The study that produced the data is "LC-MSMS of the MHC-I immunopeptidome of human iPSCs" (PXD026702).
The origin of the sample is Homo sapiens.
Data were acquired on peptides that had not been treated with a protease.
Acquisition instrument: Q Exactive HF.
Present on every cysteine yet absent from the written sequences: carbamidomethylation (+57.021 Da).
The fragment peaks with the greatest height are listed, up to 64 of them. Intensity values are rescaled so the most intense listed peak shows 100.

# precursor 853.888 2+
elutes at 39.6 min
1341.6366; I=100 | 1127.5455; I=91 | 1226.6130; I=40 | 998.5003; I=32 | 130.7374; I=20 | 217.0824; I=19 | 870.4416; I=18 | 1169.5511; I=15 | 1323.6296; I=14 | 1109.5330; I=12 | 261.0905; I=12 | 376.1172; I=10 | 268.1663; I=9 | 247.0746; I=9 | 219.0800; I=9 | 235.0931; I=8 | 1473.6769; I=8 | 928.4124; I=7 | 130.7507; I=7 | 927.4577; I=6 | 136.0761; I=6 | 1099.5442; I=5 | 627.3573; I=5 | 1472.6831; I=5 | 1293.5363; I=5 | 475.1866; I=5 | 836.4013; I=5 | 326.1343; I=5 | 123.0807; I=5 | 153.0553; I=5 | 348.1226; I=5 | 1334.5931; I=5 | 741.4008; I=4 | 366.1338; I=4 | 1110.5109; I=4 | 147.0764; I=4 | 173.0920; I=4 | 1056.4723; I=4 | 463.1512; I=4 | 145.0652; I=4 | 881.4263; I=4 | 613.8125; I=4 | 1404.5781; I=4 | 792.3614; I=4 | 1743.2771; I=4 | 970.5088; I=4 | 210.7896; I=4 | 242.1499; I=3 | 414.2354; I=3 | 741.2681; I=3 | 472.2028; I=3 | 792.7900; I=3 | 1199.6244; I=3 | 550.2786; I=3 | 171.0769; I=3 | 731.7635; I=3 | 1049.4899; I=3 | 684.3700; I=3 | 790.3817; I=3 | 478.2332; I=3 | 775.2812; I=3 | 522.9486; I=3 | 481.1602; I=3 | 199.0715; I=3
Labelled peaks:
y_2 +ES	235.0931
y_3 +M	366.1338
y_4 +D	481.1602
y_12	1293.5363
b_2 +AT	173.0920
b_4 +LQ	414.2354
b_6 +GR	627.3573
b_7 +N	741.4008
b_8 +E	870.4416
b_9 +G	927.4577
b_10 +A	998.5003
b_11 +E	1127.5455
b_12 +V	1226.6130
b_12^2	613.8125
b_13 +D	1341.6366
b_14 +M	1472.6831
y_2-18	217.0824
y_3-18	348.1226
y_4-18	463.1512
y_13-17	1404.5781
b_3-18	268.1663
b_11-18	1109.5330
b_11-17	1110.5109
b_13-18	1323.6296
b_15-18^2	792.3614
a_10	970.5088
a_11	1099.5442
internal DM-28	219.0800
internal LQ	242.1499
internal DM	247.0746
internal ME	261.0905
internal DME	376.1172
internal EVDM	475.1866
b_14 iso1	1473.6769
Assignment: ATLQGRNEGAEVDMES
Assignment confidence: 0.99
Alternative assignments: none
Calculated monoisotopic mass: 1705.7577 Da | Cleavages seen: 11 of 15 | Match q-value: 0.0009 | Species: Homo sapiens | Observed mass: 1705.761 Da | Order not fixed by the main ion series: A1-T2, L3-Q4, G5-R6, E15-S16